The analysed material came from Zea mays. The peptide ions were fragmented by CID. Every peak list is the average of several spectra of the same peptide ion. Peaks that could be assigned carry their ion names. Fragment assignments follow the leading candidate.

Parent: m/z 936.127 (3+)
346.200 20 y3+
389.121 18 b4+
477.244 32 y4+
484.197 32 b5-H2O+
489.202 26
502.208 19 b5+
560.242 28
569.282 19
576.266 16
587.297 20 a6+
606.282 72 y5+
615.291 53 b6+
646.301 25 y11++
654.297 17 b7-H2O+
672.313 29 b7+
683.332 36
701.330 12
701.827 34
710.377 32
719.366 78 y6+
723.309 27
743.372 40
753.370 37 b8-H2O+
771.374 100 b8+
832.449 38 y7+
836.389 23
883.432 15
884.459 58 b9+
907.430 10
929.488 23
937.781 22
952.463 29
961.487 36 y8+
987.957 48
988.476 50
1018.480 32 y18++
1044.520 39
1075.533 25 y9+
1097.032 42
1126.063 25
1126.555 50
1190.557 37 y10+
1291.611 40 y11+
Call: EDGSLIGVLSTDQSLTDNELLEMAQK [99%]
Cleavages seen: 15 of 25